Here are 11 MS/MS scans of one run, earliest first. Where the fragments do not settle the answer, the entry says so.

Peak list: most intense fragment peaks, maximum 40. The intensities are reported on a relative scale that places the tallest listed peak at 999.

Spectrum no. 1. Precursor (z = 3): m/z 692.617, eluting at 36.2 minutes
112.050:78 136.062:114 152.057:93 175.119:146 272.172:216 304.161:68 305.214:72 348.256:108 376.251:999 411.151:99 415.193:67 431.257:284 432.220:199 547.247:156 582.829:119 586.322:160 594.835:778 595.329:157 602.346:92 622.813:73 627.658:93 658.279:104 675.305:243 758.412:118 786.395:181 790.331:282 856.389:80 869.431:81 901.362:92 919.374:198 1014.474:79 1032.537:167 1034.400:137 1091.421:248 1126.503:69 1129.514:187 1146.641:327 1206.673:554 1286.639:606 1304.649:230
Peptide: (tmtpro)-APES(ph)DTGDEDQDQER - 90%; alternatively (tmtpro)-APESDT(ph)GDEDQDQER - 5%
Same sequence; the site is what is uncertain.
Modified residues: a TMTpro tag on the N-terminus and phosphorylation on S4
Formula: C72[13C]7H124N21[15N]2O40P
Precursor neutral mass: 2074.829 Da
What each peak is under the best match: {"175.119": "y1", "304.161": "y2", "432.220": "y3", "547.247": "y4", "675.305": "y5", "790.331": "y6", "919.374": "y7", "1034.400": "y8", "1091.421": "y9", "376.251": "b1", "602.346": "b3", "415.193": "y3-NH3", "658.279": "y5-NH3", "901.362": "y7-H2O", "786.395": "b5-H3PO4", "348.256": "a1", "305.214": "tag ion"}

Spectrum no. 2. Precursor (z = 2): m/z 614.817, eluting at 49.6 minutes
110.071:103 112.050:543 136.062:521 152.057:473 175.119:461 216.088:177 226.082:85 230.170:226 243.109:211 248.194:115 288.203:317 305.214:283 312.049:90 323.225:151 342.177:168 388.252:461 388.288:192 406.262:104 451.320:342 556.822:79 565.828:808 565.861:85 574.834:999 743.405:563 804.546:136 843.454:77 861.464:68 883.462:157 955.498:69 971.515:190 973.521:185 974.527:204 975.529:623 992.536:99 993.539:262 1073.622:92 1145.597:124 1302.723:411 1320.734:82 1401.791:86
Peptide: (tmtpro)-T(ph)PTQELR - 98%
Modified residues: a TMTpro tag on the N-terminus and phosphorylation on T1
Formula: C43[13C]7H87N12[15N]2O19P
Precursor neutral mass: 1227.619 Da
What each peak is: {"175.119": "y1", "288.203": "y2", "743.405": "y6", "843.454": "b5-H3PO4", "565.828": "parent-H3PO4²⁺", "305.214": "tag ion"}

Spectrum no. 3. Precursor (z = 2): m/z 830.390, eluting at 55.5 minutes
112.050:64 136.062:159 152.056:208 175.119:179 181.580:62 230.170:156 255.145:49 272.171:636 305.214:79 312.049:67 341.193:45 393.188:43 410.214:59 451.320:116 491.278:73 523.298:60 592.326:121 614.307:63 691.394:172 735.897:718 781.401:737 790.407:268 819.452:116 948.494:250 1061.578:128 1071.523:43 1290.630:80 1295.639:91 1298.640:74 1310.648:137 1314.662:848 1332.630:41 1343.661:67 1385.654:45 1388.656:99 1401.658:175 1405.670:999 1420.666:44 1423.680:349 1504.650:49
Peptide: (tmtpro)-GETVQEIC(cam)S(ph)PR - 99%
Modified residues: a TMTpro tag on the N-terminus, carbamidomethylation on C8 and phosphorylation on S9
Formula: C59[13C]7H112N17[15N]2O26PS
Precursor neutral mass: 1658.765 Da
What each peak is: {"175.119": "y1", "272.171": "y2", "491.278": "b2", "592.326": "b3", "691.394": "b4", "819.452": "b5", "948.494": "b6", "1061.578": "b7", "255.145": "y2-NH3", "341.193": "y3-H3PO4", "614.307": "y5-H3PO4", "1071.523": "y9-H3PO4", "1290.630": "b9-H3PO4", "781.401": "parent-H3PO4²⁺", "305.214": "tag ion"}

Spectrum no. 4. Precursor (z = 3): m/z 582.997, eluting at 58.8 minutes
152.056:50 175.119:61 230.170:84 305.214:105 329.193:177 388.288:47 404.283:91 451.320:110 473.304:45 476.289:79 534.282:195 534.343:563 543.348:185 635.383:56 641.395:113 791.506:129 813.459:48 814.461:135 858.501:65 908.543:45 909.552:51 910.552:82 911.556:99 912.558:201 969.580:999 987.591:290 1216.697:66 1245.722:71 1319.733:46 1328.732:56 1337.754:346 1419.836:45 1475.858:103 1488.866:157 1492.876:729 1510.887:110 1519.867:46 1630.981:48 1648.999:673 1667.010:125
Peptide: (tmtpro)-VS(ph)GAGLSPSRK(tmtpro) - 50%; alternatively (tmtpro)-VSGAGLS(ph)PSRK(tmtpro) - 40%
Same sequence; the site is what is uncertain.
Precursor neutral mass: 1745.969 Da
What each peak is under the best match: {"451.320": "y1", "791.506": "y4", "404.283": "b1", "1245.722": "y10-H3PO4", "473.304": "b2-H3PO4", "858.501": "b7-H3PO4", "305.214": "tag ion"}

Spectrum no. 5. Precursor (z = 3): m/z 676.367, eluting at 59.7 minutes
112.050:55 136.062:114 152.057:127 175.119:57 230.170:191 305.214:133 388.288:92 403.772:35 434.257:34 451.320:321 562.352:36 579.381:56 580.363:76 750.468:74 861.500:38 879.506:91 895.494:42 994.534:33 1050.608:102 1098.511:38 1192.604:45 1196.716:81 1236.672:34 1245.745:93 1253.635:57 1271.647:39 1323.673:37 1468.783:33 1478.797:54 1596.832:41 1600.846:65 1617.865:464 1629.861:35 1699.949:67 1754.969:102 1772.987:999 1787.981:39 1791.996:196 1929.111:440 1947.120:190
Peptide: (tmtpro)-K(tmtpro)S(ph)EDEGLEK(tmtpro) - 85%; alternatively (tmtpro)-K(tmtpro)S(ph)EDEGIEK(tmtpro) - 15%
These differ only by I and L, which have the same mass.
Modified residues: a TMTpro tag on the N-terminus, a TMTpro tag on K1, phosphorylation on S2 and a TMTpro tag on K9
Formula: C66[13C]21H147N14[15N]6O31P
Precursor neutral mass: 2026.079 Da
What each peak is under the best match: {"451.320": "y1", "580.363": "y2", "750.468": "y4", "879.506": "y5", "994.534": "y6", "562.352": "y2-H2O", "861.500": "y5-H2O", "1192.604": "y8-H3PO4", "403.772": "b2-H3PO4²⁺", "1050.608": "b4-H3PO4", "1236.672": "b6-H3PO4", "1478.797": "b8-H3PO4", "305.214": "tag ion"}

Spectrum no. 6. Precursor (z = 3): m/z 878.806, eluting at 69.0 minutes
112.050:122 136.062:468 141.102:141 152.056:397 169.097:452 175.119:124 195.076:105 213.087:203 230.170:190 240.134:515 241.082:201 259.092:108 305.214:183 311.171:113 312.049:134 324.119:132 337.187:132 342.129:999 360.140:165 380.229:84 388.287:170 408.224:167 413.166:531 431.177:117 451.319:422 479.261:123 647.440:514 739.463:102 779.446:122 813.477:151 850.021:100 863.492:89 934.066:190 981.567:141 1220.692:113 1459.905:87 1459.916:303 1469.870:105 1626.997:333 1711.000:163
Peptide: (ac)-SETAPAAPAAPAPAEK(tmtpro)T(ph)PVK(tmtpro) - 90%
Modified residues: acetylation on the N-terminus, a TMTpro tag on K16, phosphorylation on T17 and a TMTpro tag on K20
Formula: C102[13C]14H191N24[15N]4O38P
Precursor neutral mass: 2633.396 Da
What each peak is: {"451.319": "y1", "647.440": "y3", "779.446": "y8²⁺", "863.492": "y10²⁺", "259.092": "b2", "360.140": "b3", "431.177": "b4", "1459.916": "y8-H3PO4", "850.021": "y11-H3PO4²⁺", "934.066": "y13-H3PO4²⁺", "241.082": "b2-H2O", "342.129": "b3-H2O", "413.166": "b4-H2O", "141.102": "int(AP-CO)", "169.097": "int(AP)", "240.134": "int(APA)", "311.171": "int(APAA)", "337.187": "int(PAAP)", "408.224": "int(PAAPA)", "479.261": "int(PAAPAA)", "305.214": "tag ion"}

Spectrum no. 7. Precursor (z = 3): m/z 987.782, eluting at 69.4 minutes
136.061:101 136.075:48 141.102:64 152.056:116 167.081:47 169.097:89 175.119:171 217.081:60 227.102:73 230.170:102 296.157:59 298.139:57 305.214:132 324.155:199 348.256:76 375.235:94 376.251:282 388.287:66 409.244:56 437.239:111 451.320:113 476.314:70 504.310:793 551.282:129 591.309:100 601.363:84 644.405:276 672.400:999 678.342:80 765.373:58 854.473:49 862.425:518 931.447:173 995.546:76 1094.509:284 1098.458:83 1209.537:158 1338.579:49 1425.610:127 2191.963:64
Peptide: (tmtpro)-AQPAPPELNSESEDYS(ph)PSSSETVR - 99%
Modified residues: a TMTpro tag on the N-terminus and phosphorylation on S16
Formula: C115[13C]7H191N30[15N]2O51P
Precursor neutral mass: 2960.324 Da
What each peak is: {"175.119": "y1", "375.235": "y3", "591.309": "y5", "296.157": "y5²⁺", "678.342": "y6", "765.373": "y7", "862.425": "y8", "376.251": "b1", "504.310": "b2", "601.363": "b3", "672.400": "b4", "995.546": "b7", "931.447": "y9-H3PO4", "1094.509": "y10-H3PO4", "1209.537": "y11-H3PO4", "1338.579": "y12-H3PO4", "1425.610": "y13-H3PO4", "2191.963": "y20-H3PO4", "348.256": "a1", "476.314": "a2", "644.405": "a4", "141.102": "int(PA-CO)", "169.097": "int(PA)", "217.081": "int(SE)", "227.102": "int(PE)", "324.155": "int(PPE)", "437.239": "int(PPEL)", "551.282": "int(PPELN)", "136.075": "imm(Y)", "305.214": "tag ion"}

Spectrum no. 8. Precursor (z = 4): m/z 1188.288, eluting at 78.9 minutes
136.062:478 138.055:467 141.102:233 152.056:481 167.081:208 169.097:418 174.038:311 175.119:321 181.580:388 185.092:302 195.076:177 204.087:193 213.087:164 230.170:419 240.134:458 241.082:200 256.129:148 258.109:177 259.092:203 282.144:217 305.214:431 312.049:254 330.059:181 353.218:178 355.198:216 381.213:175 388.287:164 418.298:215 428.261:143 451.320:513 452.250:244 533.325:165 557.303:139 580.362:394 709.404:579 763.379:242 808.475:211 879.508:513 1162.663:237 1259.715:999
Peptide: (tmtpro)-LDDDS(ph)EEDEESREC(cam)QESTSSVANPSPAAAPPSVAVEEK(tmtpro) - 40%; alternatively (tmtpro)-LDDDSEEDEESREC(cam)QESTSSVANPS(ph)PAAAPPSVAVEEK(tmtpro) - 25%; alternatively (tmtpro)-LDDDSEEDEESREC(cam)QESTSS(ph)VANPSPAAAPPSVAVEEK(tmtpro) - 5%; alternatively (tmtpro)-LDDDSEEDEESREC(cam)QESTS(ph)SVANPSPAAAPPSVAVEEK(tmtpro) - 5%
Same sequence; the site is what is uncertain.
Precursor neutral mass: 4749.123 Da
What each peak is under the best match: {"451.320": "y1", "580.362": "y2", "709.404": "y3", "808.475": "y4", "879.508": "y5", "1162.663": "y8", "1259.715": "y9", "418.298": "b1", "533.325": "b2", "763.379": "b4", "240.134": "int(PAA)", "256.129": "int(SPA)", "282.144": "int(PSP)", "355.198": "int(PSVA)", "381.213": "int(PPSV)", "452.250": "int(PPSVA)", "305.214": "tag ion"}

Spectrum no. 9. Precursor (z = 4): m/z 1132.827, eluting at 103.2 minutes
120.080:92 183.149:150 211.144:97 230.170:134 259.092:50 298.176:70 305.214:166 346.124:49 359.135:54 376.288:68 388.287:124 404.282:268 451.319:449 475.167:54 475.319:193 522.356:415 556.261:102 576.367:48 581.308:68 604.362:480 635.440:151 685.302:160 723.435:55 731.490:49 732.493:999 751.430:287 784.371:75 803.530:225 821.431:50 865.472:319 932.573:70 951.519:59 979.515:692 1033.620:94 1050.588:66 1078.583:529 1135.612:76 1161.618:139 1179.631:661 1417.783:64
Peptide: (tmtpro)-VAEFNNVTPLSEEEVTSVK(tmtpro)DM(ox)S(ph)PSAETEAPLAK(tmtpro) - 60%; alternatively (tmtpro)-VAEFNNVTPLS(ph)EEEVTSVK(tmtpro)DM(ox)SPSAETEAPLAK(tmtpro) - 15%; alternatively (tmtpro)-VAEFNNVTPLSEEEVTS(ph)VK(tmtpro)DM(ox)SPSAETEAPLAK(tmtpro) - 15%; alternatively (tmtpro)-VAEFNNVTPLSEEEVT(ph)SVK(tmtpro)DM(ox)SPSAETEAPLAK(tmtpro) - 5%
Same sequence; the site is what is uncertain.
Precursor neutral mass: 4527.279 Da
What each peak is under the best match: {"451.319": "y1", "522.356": "y2", "635.440": "y3", "732.493": "y4", "803.530": "y5", "932.573": "y6", "1033.620": "y7", "1417.783": "y11", "404.282": "b1", "475.319": "b2", "604.362": "b3", "751.430": "b4", "865.472": "b5", "979.515": "b6", "1078.583": "b7", "1179.631": "b8", "1161.618": "b8-H2O", "376.288": "a1", "576.367": "a3", "723.435": "a4", "951.519": "a6", "1050.588": "a7", "183.149": "int(PL-CO)", "211.144": "int(PL)", "259.092": "int(EE)", "298.176": "int(VTP)", "346.124": "int(SEE)", "475.167": "int(SEEE)", "556.261": "int(PLSEE)", "685.302": "int(PLSEEE)", "120.080": "imm(F)", "305.214": "tag ion"}

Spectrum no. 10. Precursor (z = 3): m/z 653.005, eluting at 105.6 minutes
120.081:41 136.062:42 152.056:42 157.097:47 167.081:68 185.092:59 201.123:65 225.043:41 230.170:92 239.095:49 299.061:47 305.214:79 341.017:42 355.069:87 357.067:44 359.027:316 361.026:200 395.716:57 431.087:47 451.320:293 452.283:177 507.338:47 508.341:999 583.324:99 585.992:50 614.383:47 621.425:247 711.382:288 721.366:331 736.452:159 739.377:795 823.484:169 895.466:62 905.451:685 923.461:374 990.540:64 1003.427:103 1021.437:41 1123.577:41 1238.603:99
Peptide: (tmtpro)-FMSS(ph)PSLSDLGK(tmtpro) - 80%; alternatively (tmtpro)-FMS(ph)SPSLSDLGK(tmtpro) - 20%
Same sequence; the site is what is uncertain.
Precursor neutral mass: 1955.993 Da
What each peak is under the best match: {"451.320": "y1", "508.341": "y2", "621.425": "y3", "736.452": "y4", "823.484": "y5", "452.283": "b1", "583.324": "b2", "1021.437": "b6", "739.377": "b4-H3PO4", "923.461": "b6-H3PO4", "1003.427": "b6-H2O", "1123.577": "b8-H3PO4", "1238.603": "b9-H3PO4", "157.097": "int(PS-CO)", "167.081": "int(PS-H2O)", "185.092": "int(PS)", "201.123": "int(SL)", "120.081": "imm(F)", "305.214": "tag ion"}

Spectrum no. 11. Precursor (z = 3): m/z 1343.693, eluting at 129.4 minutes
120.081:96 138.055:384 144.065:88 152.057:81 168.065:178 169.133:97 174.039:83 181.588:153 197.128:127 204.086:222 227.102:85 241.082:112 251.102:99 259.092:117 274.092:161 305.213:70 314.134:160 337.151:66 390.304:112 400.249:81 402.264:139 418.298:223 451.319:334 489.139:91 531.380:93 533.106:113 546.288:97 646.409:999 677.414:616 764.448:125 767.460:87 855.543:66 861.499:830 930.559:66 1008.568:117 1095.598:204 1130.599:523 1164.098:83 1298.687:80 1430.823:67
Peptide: (tmtpro)-ILDPNSGEPAPVLSS(ph)PTPTDLSTFLSFPSPEK(tmtpro) - 40%; alternatively (tmtpro)-ILDPNSGEPAPVLSSPT(ph)PTDLSTFLSFPSPEK(tmtpro) - 20%; alternatively (tmtpro)-ILDPNSGEPAPVLSSPTPTDLS(ph)TFLSFPSPEK(tmtpro) - 10%; alternatively (tmtpro)-ILDPNSGEPAPVLS(ph)SPTPTDLSTFLSFPSPEK(tmtpro) - 10%
Same sequence; the site is what is uncertain.
Precursor neutral mass: 4028.057 Da
What each peak is under the best match: {"451.319": "y1", "677.414": "y3", "764.448": "y4", "861.499": "y5", "1008.568": "y6", "1095.598": "y7", "418.298": "b1", "531.380": "b2", "646.409": "b3", "1130.599": "b8", "1298.687": "b10", "390.304": "a1", "169.133": "int(PV-CO)", "197.128": "int(PV)", "227.102": "int(EP)", "314.134": "int(PTD)", "120.081": "imm(F)", "305.213": "tag ion"}

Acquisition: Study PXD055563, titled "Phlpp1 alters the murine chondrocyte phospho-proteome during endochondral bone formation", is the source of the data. Species: Mus musculus. Recorded for this sample: material: chondrocytes; extract: phosphopeptide enriched (Fe-NTA); fraction: 06. Peptides were produced with trypsin as the protease. Source instrument: Orbitrap Fusion Lumos.